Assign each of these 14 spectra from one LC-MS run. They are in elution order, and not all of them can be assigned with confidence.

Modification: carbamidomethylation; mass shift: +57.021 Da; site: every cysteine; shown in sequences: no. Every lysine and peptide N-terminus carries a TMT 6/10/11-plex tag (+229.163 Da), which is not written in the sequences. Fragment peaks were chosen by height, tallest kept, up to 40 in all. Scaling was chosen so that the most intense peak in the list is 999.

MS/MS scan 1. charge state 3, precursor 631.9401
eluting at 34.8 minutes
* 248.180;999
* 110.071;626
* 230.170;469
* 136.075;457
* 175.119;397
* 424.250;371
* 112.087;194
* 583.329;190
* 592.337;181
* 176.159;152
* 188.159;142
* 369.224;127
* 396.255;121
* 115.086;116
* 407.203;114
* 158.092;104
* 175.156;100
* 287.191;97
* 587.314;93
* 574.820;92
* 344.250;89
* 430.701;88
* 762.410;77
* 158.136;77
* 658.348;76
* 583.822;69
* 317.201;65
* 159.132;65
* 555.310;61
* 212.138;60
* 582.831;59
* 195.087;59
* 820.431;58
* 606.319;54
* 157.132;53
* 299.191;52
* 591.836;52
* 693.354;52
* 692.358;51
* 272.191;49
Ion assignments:
  110.071 imm(H)
  112.087 imm(R-NH3)
  136.075 imm(Y)
  158.092 y1-NH3
  175.119 y1
  230.170 cleaved tag
  287.191 b1
  396.255 a2
  407.203 y3-H3PO4
  424.250 b2
  430.701 y6-H3PO4++
  587.314 b3
  658.348 b4
Interpretation: GHYAYDCHRYS[Phospho]R
Probability: 95%
Also possible: -

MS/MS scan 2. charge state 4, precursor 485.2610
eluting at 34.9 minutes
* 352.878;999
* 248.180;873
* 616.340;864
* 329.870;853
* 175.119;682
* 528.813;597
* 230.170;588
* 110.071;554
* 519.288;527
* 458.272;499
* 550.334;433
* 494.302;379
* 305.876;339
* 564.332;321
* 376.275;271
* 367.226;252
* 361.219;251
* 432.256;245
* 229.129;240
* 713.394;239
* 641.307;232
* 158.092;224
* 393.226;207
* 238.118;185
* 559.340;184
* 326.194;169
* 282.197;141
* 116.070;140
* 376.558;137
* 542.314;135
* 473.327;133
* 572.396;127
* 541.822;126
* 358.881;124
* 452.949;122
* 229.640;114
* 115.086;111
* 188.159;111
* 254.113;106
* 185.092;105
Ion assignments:
  158.092 y1-NH3
  175.119 y1
  229.129 y2-NH3
  230.170 cleaved tag
  329.870 b4+++
  432.256 y4
  494.302 b4++
  519.288 y5
  528.813 b5-H3PO4++
  564.332 b6-H3PO4++
  616.340 y6
  713.394 y7
Interpretation: KREDS[Phospho]APPSSVAR
Probability: 99%
Also possible: -

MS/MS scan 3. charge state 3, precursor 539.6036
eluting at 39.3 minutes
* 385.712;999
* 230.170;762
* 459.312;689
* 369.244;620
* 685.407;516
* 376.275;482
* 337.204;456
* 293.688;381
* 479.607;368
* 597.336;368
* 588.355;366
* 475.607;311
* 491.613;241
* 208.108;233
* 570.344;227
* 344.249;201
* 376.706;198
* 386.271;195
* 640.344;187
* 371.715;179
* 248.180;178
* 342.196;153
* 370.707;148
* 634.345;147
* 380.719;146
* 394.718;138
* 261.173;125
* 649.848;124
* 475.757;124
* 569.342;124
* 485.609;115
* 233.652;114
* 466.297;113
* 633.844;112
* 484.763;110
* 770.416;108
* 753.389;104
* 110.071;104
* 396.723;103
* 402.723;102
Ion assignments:
  230.170 cleaved tag
  233.652 b2-NH3++
  342.196 b4-H3PO4++
  376.275 y1
  385.712 b5-H3PO4++
  386.271 b1
  459.312 y2-CH4SO
  466.297 b2-NH3
  588.355 y3-CH4SO
  597.336 b3-NH3
  634.345 y3-H2O
  685.407 y4-CH4SO
  770.416 b5-H3PO4
Interpretation: RPMS[Phospho]SPEM[Oxidation]K
Probability: 80%
Also possible: RPMSS[Phospho]PEM[Oxidation]K (prob. 15%)

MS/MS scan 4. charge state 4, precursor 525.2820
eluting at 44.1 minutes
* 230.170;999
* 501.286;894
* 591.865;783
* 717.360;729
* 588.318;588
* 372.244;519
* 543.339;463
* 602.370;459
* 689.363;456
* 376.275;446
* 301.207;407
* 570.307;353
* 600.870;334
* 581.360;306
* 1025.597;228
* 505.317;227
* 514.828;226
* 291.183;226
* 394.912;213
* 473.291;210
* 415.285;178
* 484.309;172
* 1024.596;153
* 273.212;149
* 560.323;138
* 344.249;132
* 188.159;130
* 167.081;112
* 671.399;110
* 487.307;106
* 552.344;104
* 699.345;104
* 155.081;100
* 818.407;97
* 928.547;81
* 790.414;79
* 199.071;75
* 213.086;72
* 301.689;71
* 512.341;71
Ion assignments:
  155.081 int(PG)
  230.170 cleaved tag
  273.212 a1
  301.207 b1
  301.689 y3++
  344.249 a2
  372.244 b2
  376.275 y1
  415.285 int(GK)
  473.291 a3
  487.307 y2-H2O
  501.286 b3
  505.317 y2
  512.341 int(PGK)
  514.828 y5-H3PO4++
  543.339 y6-H3PO4++
  560.323 a4
  570.307 b4-H2O
  588.318 b4
  591.865 y7-H3PO4++
  602.370 y3
  689.363 a5
  699.345 b5-H2O
  717.360 b5
  790.414 y10-H2O++
  818.407 b6
Interpretation: AAESETPGKS[Phospho]PEK
Probability: 99%
Also possible: -

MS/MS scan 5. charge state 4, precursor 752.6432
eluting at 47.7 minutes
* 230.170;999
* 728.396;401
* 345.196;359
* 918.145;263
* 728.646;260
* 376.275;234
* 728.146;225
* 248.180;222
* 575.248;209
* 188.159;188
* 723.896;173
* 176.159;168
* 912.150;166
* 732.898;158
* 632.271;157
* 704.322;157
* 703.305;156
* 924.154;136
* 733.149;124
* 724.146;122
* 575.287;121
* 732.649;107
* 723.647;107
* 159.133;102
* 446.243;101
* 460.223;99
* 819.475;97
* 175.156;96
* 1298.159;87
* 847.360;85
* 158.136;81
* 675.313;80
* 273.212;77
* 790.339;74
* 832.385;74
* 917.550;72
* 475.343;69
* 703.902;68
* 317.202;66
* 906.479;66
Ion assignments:
  230.170 cleaved tag
  317.202 b1
  376.275 y1
  446.243 b2
  475.343 y2
  575.287 b3
  704.322 b4
  728.146 p-H3PO4++++
  728.396 p-H3PO4++++ iso1
  728.646 p-H3PO4++++ iso2
  819.475 y5
  832.385 b5
Interpretation: SEEEQSS[Phospho]SSVKKDETNVK
Probability: 25%
Also possible: SEEEQS[Phospho]SSSVKKDETNVK (prob. 20%); SEEEQSSSS[Phospho]VKKDETNVK (prob. 20%); SEEEQSSS[Phospho]SVKKDETNVK (prob. 20%)

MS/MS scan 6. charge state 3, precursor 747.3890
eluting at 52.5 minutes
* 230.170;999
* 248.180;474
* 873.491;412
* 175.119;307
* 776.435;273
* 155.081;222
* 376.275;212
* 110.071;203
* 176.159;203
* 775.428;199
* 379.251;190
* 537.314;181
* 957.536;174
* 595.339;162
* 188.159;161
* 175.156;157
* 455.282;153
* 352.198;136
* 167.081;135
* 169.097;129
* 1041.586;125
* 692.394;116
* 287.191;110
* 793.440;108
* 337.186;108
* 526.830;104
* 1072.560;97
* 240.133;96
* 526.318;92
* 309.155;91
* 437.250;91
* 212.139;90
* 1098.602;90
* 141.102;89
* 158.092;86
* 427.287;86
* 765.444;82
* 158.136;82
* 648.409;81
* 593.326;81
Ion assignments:
  158.092 y1-NH3
  175.119 y1
  230.170 cleaved tag
  379.251 b3-H3PO4++
  593.326 b7-H3PO4++
  957.536 y9
  1072.560 y10
Interpretation: TKS[Phospho]PTDDEVTPSAVVR
Probability: 80%
Also possible: T[Phospho]KSPTDDEVTPSAVVR (prob. 5%)

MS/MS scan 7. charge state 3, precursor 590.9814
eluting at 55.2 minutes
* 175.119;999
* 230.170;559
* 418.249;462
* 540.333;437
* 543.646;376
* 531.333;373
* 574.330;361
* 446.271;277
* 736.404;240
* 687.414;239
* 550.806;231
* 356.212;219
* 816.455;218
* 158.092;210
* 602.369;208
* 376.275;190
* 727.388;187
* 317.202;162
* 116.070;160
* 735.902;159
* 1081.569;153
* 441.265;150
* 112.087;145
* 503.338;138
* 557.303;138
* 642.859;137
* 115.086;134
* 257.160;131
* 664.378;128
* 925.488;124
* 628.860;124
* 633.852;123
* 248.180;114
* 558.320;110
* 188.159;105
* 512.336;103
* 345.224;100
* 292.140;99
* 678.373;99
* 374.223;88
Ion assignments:
  112.087 imm(R-NH3)
  158.092 y1-NH3
  175.119 y1
  230.170 cleaved tag
  257.160 y2-NH3
  317.202 b1
  345.224 y3
  418.249 b2
  446.271 y4
  503.338 a3
  531.333 b3
  557.303 y5-NH3
  558.320 p-H3PO4+++
  574.330 y5
  687.414 y6
  816.455 y7
Interpretation: STITS[Phospho]REIQTAVR
Probability: 75%
Also possible: STIT[Phospho]SREIQTAVR (prob. 25%)

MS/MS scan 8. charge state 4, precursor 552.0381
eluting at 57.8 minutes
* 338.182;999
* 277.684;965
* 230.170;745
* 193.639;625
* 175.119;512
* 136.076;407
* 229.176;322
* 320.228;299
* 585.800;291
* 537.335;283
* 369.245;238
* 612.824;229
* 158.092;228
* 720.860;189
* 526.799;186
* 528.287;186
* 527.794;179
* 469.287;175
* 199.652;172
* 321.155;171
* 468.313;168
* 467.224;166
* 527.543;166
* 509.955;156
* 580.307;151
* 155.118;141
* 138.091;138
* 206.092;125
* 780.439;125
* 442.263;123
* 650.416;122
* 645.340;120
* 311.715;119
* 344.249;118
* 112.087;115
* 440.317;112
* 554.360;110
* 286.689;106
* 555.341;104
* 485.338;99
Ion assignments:
  112.087 imm(R-NH3)
  136.076 imm(Y)
  158.092 y1-NH3
  175.119 y1
  193.639 b1++
  230.170 cleaved tag
  277.684 b3-H3PO4++
  321.155 y2-NH3
  338.182 y2
  442.263 b6-H3PO4++
  467.224 y3
  468.313 b2-NH3
  469.287 y5++
  485.338 b2
  526.799 y6++
  527.543 p-H3PO4++++
  527.794 p-H3PO4++++ iso1
  528.287 b8-H3PO4++
  554.360 b3-H3PO4
  580.307 y4
  585.800 b9-H3PO4++
  612.824 y8++
  645.340 int(GDDK)
  720.860 y10++
Interpretation: RVS[Phospho]ISEGDDKIEYR
Probability: 80%
Also possible: RVSIS[Phospho]EGDDKIEYR (prob. 15%)

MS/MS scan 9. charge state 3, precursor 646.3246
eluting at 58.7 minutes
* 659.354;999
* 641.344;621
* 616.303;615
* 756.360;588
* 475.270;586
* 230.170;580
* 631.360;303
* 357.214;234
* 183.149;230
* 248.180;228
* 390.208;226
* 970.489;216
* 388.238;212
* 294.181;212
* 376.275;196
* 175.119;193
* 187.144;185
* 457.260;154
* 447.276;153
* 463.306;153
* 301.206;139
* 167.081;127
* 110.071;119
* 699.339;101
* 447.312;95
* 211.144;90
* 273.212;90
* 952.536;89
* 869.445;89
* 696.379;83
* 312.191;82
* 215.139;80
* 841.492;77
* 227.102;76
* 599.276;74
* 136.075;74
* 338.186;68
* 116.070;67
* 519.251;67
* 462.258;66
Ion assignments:
  175.119 y1
  183.149 int(PL-CO)
  187.144 int(LT-CO)
  211.144 int(PL)
  215.139 int(LT)
  227.102 int(PE)
  230.170 cleaved tag
  273.212 a1
  294.181 int(PLT-H2O)
  301.206 b1
  312.191 int(PLT)
  388.238 b2
  390.208 y3
  447.276 a3
  457.260 b3-H2O
  475.270 b3
  519.251 y4
  599.276 y5-NH3
  616.303 y5
  631.360 a5
  641.344 b5-H2O
  659.354 b5
  699.339 y6-H3PO4
  756.360 y7-H3PO4
  869.445 y8-H3PO4
  952.536 b8-H2O
  970.489 y9-H3PO4
Interpretation: ASSPSPLTIGT[Phospho]PESQR
Probability: 99%
Also possible: -

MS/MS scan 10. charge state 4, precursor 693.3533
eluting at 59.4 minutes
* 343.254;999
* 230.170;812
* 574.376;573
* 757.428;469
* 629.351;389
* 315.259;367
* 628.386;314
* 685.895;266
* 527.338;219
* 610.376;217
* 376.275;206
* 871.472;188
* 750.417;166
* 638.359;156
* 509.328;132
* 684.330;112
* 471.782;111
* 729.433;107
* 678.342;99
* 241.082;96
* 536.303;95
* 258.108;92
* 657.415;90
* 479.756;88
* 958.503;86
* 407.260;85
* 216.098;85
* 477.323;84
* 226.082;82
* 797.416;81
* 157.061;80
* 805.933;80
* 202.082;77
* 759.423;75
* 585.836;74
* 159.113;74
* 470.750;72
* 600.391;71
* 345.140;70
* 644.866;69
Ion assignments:
  202.082 int(NS)
  216.098 int(SQ)
  230.170 cleaved tag
  258.108 int(QE)
  315.259 a1
  343.254 b1
  345.140 int(TEN)
  376.275 y1
  407.260 y5-H3PO4++
  471.782 y6-H3PO4++
  477.323 y2
  509.328 b3-H2O
  527.338 b3
  536.303 y7-H3PO4++
  574.376 y3
  585.836 y8-H3PO4++
  600.391 a4
  610.376 b4-H2O
  628.386 b4
  629.351 y9-H3PO4++
  657.415 y4-H3PO4
  678.342 y9++
  685.895 y10-H3PO4++
  729.433 a5
  750.417 y11-H3PO4++
  757.428 b5
  871.472 b6
  958.503 b7
Interpretation: IPSTENSSQEISVEERT[Phospho]PTK
Probability: 99%
Also possible: -

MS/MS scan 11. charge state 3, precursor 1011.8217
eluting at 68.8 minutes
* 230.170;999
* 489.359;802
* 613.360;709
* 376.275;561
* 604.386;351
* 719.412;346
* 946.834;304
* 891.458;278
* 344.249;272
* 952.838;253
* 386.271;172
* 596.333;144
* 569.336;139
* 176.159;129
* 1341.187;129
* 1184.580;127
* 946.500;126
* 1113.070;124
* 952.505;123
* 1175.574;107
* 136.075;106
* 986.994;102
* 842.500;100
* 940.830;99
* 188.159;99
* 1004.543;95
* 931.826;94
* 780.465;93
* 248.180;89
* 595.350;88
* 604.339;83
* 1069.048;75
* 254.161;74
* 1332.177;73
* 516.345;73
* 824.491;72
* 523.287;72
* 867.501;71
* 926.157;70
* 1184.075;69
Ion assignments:
  136.075 imm(Y)
  230.170 cleaved tag
  254.161 int(PR)
  376.275 y1
  386.271 b1
  489.359 y2
  516.345 a3
  604.339 b9++
  604.386 y3
  613.360 b4-H2O
  719.412 y4
  867.501 b6-NH3
  891.458 y6
  1004.543 y7
Interpretation: RGTSPRPPEGGLGY[Phospho]S[Phospho]QLGDDDLK
Probability: 80%
Also possible: RGTS[Phospho]PRPPEGGLGYS[Phospho]QLGDDDLK (prob. 10%)

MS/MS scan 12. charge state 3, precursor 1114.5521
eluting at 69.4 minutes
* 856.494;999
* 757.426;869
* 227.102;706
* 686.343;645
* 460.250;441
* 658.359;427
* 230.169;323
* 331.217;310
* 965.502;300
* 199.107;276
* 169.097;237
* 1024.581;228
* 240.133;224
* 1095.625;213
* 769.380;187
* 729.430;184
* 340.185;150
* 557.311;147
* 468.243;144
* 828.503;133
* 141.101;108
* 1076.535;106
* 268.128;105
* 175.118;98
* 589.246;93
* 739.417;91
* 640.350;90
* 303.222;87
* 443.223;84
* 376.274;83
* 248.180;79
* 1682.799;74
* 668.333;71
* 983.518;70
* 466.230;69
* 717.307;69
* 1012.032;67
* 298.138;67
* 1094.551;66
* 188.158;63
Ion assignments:
  141.101 int(PA-CO)
  169.097 int(PA)
  175.118 y1
  199.107 int(PT)
  227.102 int(PE)
  230.169 cleaved tag
  240.133 int(PAA)
  298.138 int(APE)
  303.222 a1
  331.217 b1
  340.185 int(PEL)
  443.223 y4-NH3
  460.250 y4
  466.230 int(PAAPE)
  468.243 int(PELQ)
  557.311 b3
  589.246 int(PSTSTD)
  640.350 b4-H2O
  658.359 b4
  668.333 y6-H2O
  686.343 y6
  729.430 a5
  739.417 b5-H2O
  757.426 b5
  769.380 y7-H3PO4
  828.503 a6
  856.494 b6
  965.502 y9-H3PO4
  1024.581 b8
  1095.625 b9
Interpretation: TPETVVPAAPELQPSTSTDQPVT[Phospho]PEPTSR
Probability: 85%
Also possible: -

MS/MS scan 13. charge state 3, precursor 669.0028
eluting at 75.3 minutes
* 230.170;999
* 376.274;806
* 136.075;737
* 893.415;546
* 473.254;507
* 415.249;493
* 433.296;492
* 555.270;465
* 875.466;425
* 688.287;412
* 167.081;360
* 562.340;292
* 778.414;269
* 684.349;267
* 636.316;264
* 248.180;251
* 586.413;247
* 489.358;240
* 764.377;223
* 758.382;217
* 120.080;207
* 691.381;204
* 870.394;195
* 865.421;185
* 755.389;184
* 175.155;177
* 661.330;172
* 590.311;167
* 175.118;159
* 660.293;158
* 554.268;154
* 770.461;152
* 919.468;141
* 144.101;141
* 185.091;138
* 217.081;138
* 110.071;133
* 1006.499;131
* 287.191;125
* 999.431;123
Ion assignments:
  120.080 imm(F)
  230.170 cleaved tag
  376.274 y1
  433.296 y2
  562.340 y3
  590.311 b4-H3PO4
  660.293 a4
  688.287 b4
  691.381 y4
  778.414 y5
  870.394 b6-H2O
  875.466 y6
  919.468 b7-H3PO4
  999.431 b7-H2O
Interpretation: SS[Phospho]GFISELPSEEGK
Probability: 80%
Also possible: S[Phospho]SGFISELPSEEGK (prob. 20%)

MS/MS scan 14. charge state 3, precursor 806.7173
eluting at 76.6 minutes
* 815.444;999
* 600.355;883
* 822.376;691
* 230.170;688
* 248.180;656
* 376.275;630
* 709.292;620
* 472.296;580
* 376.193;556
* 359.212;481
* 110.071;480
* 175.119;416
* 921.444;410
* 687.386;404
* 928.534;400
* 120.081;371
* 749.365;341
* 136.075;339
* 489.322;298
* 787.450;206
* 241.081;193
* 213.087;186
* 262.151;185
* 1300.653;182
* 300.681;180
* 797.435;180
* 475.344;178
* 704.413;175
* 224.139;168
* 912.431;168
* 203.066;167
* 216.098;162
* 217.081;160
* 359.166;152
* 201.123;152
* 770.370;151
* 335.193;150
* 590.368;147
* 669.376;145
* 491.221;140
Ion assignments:
  175.119 y1
  201.123 int(IS)
  203.066 int(SD)
  216.098 int(QS)
  230.170 cleaved tag
  262.151 y2
  359.166 y3-NH3
  359.212 b1
  376.193 y3
  472.296 b2
  491.221 y4
  600.355 b3
  669.376 b4-H2O
  687.386 b4
  709.292 y6
  787.450 a5
  797.435 b5-H2O
  815.444 b5
  822.376 y7
  921.444 y8
  928.534 b6
  1300.653 b10-H3PO4
Interpretation: ELQSQISDT[Phospho]SVVLSMDNSR
Probability: 50%
Also possible: ELQSQISDTS[Phospho]VVLSMDNSR (prob. 25%); ELQSQIS[Phospho]DTSVVLSMDNSR (prob. 20%)

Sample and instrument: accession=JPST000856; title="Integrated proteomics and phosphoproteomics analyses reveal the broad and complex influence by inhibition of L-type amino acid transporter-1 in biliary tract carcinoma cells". Taxon: Homo sapiens. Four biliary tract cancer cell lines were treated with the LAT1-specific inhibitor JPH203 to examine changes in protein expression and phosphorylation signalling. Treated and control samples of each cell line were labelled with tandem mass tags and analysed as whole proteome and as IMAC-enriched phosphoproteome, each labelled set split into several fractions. The sample: strain: KKU-213; material: biliary tract cancer cells; extract: IMAC phosphopeptide enrichment. Enzyme used for proteolysis: trypsin. Acquisition instrument: Q Exactive.